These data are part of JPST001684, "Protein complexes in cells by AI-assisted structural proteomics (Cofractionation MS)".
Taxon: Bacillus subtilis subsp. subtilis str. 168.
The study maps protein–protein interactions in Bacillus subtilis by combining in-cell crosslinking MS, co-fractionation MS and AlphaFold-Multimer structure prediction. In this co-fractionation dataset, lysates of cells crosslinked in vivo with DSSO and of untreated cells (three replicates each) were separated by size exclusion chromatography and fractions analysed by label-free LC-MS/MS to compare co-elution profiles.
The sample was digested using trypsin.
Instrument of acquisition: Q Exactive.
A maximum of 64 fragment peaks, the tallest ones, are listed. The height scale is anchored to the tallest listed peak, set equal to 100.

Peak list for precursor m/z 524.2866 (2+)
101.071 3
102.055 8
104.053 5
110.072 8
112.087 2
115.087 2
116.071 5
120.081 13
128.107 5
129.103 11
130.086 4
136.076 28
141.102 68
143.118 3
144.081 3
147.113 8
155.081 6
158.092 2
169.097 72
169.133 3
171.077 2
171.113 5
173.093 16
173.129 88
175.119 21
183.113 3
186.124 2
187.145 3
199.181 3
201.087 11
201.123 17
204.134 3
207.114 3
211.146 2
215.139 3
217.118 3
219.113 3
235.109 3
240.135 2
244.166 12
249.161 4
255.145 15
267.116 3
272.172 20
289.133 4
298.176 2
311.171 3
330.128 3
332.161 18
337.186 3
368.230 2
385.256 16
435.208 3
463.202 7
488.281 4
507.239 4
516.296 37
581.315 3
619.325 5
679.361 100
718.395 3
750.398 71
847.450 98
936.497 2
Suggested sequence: SLPAYMIPR
Conf.: confident
Competing matches: none
Modified residues: none | Chemical formula: C48H78N12O12S | Precursor mass error: +0.3 ppm | Explained intensity: 78% | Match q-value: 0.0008 | Organism: Bacillus subtilis | Order taken from the database: S1-L2
Fragment ions: 104.053 imm. M; 112.087 imm. R-NH3; 136.076 imm. Y; 141.102 int(PA-CO); 158.092 y1-NH3+; 169.097 int(PA); 173.129 a2+; 175.119 y1+; 183.113 b2-H2O+; 201.123 b2+; 207.114 int(AY-CO); 211.146 int(LP); 235.109 int(AY); 255.145 y2-NH3+; 272.172 y2+; 298.176 b3+; 332.161 int(PAY); 368.230 y3-NH3+; 385.256 y3+; 463.202 int(PAYM); 516.296 y4+; 679.361 y5+; 750.398 y6+; 847.450 y7+